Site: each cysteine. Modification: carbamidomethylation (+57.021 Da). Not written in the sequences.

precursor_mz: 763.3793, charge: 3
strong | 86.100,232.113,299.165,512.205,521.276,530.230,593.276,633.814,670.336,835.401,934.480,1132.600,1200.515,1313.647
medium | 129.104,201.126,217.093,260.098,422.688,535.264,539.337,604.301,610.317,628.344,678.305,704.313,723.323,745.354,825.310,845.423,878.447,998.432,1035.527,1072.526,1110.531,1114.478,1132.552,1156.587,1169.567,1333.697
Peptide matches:
#1 ENTGQQNAIISPTVLETSEEK | strong, 90%
PTMs: none
Precursor mass error: -0.8 ppm
Matched intensity: 35%
Backbone bonds with an ion: 7 of 20
Protein match: Microtubule-actin cross-linking factor 1, isoforms 1/2/3/4/5 (MACF1, Q9UPN3)
Residues: 3288-3308
Neutral mass: 2287.116 Da
Residues the ladder does not order: E1-Q5, Q6-I10, L15-E16, T17-K21
Ion assignments: 86.100 -> imm L/I; 129.104 -> y1-H2O+; 512.205 -> b5-H2O+; 530.230 -> b5+; 593.276 -> y5+; 610.317 -> y11++; 704.313 -> y6-H2O+; 835.401 -> y7+; 934.480 -> y8+; 1035.527 -> y9+; 1132.552 -> y10+; 1156.587 -> b11+

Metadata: This sample is of Homo sapiens origin. The peptides come from proteins digested with trypsin. Instrument of acquisition: TripleTOF 5600.